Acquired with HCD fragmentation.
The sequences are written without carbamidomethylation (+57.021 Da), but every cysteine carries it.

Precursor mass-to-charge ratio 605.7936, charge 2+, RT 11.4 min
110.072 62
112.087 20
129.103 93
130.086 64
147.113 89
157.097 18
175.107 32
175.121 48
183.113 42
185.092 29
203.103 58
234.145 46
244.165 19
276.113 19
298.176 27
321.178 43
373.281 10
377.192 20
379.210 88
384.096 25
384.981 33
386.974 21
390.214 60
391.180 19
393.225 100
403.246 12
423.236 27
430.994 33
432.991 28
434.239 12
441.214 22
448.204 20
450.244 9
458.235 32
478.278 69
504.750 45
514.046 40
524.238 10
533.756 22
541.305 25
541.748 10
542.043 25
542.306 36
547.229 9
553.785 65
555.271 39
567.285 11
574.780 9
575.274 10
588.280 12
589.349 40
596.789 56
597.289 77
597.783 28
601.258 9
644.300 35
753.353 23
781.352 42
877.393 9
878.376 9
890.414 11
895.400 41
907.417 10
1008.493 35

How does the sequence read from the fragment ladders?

At charge 2+, a precursor m/z of 605.7936 gives a neutral mass of 1209.573 Da.

y ladder (C-terminus first), start = water + proton (19.018):
y1 147.113: +128.095 = K
y2 234.145: +87.032 = S
y3 321.178: +87.033 = S
y4 458.235: +137.057 = H
y? 644.300: +186.065 = a gap that could be W, or A + D, or E + G
y? 781.352: +137.052 = H
y? 895.400: +114.048 = N
y? 1008.493: +113.093 = L/I
Gap from the last y ion to MH+: 202.09 = a gap that could be A + M, or T + T

Starting from a proton (1.007), the b series reads from the N-terminus:
b2 203.103: +202.096 = a gap that could be A + M, or T + T
b? 567.285: +364.182 = a gap, left open
b? 753.353: +186.068 = a gap that could be W, or A + D, or E + G
b? 890.414: +137.061 = H
MH+ minus water minus the last b ion: 302.16 = a gap, left open

That gives <202.096>LNH<186.068>HSSK; these steps do not settle the rest. L = Leu or Ile.

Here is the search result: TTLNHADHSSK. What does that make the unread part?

TT weighs 202.095, for the gap of 202.096.
AD weighs 186.064, for the gap of 186.068.
Calculated mass 1209.574 Da; observed 1209.573 Da.

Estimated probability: 99%
Identified fragments: 147.113 -> y1, 234.145 -> y2, 321.178 -> y3, 458.235 -> y4, 644.300 -> y6, 781.352 -> y7, 391.180 -> y7(2+), 895.400 -> y8, 448.204 -> y8(2+), 1008.493 -> y9, 504.750 -> y9(2+), 555.271 -> y10(2+), 203.103 -> b2, 567.285 -> b5, 753.353 -> b7, 890.414 -> b8, 129.103 -> y1-18, 130.086 -> y1-17, 441.214 -> y4-17, 877.393 -> y8-18, 878.376 -> y8-17, 185.092 -> b2-18, 298.176 -> b3-18, 175.107 -> a2, 596.789 -> precursor-18(2+), 597.289 -> precursor-17(2+), 110.072 -> H immonium